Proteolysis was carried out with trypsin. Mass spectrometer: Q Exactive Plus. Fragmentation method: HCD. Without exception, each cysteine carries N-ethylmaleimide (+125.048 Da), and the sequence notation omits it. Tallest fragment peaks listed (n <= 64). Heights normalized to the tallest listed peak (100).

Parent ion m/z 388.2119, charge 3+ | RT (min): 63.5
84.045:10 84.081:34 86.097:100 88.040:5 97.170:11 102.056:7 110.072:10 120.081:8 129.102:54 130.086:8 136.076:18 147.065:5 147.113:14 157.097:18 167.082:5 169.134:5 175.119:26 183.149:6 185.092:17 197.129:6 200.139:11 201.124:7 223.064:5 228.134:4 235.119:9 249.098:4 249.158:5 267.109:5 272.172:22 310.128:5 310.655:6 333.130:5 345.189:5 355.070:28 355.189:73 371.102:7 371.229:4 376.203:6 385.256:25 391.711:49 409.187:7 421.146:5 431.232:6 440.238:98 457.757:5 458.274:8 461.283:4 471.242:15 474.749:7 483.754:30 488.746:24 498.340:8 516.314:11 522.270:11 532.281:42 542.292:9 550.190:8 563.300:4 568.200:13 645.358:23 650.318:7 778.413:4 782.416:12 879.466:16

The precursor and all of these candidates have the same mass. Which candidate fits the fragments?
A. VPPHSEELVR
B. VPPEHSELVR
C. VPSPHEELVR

Answer: C (VPSPHEELVR). b and y ions that find a matching peak: 7 for A, 5 for B and 10 for C.

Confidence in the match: 99%
Marked peaks:
Imm-E-H2O 84.045
Imm-L/I 86.097
Imm-E 102.056
Imm-H 110.072
int. PS-CO 157.097
int. PS-H2O 167.082
a2 169.134
y1 175.119
int. PS 185.092
b2 197.129
int. PH 235.119
int. HE-H2O 249.098
int. HE 267.109
y9 3+ 355.189
y6 2+ 391.711
y7-H2O 2+ 431.232
y7 2+ 440.238
int. EELV 471.242
y8-H2O 2+ 474.749
y8 2+ 483.754
y4 516.314
y9 2+ 532.281
y5 645.358
y6 782.416
y7 879.466